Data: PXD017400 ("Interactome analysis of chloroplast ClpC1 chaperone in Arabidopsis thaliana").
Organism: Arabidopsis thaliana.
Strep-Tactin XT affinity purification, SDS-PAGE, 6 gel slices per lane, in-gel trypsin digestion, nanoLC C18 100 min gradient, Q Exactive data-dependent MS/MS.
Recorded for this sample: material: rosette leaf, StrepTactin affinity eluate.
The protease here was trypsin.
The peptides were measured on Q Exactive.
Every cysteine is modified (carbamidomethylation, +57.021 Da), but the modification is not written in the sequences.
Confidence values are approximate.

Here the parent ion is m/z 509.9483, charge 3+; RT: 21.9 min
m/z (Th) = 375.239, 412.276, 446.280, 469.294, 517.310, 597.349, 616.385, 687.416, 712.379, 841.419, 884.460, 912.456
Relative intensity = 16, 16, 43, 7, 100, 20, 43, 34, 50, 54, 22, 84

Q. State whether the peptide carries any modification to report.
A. No, nothing to report.

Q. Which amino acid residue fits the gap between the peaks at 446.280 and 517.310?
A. The spacing of 71.030 matches alanine (A), whose residue mass is 71.037.

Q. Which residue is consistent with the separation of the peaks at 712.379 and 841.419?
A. The spacing of 129.040 matches glutamate (E), whose residue mass is 129.043.

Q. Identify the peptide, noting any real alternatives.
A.
1. GRVVGQDEAVAAISR, probability 99%

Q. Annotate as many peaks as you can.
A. 375.24 -> y(3) | 412.28 -> b(4) | 446.28 -> y(4) | 469.29 -> b(5) | 517.31 -> y(5) | 597.35 -> b(6) | 616.39 -> y(6) | 687.42 -> y(7) | 712.38 -> b(7) | 841.42 -> b(8) | 884.46 -> a(9) | 912.46 -> b(9)

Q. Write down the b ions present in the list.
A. b4, b5, b6, b7, b8 and b9.

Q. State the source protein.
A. Chaperone protein ClpD, chloroplastic (CLPD, P42762), residues 627 to 641; the same sequence is also encoded elsewhere (other genes: 1).

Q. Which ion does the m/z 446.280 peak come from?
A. The peak at m/z 446.280 is y(4): the last 4 residues (AISR), charge 1+.

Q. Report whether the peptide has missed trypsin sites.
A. 1 found, after R2.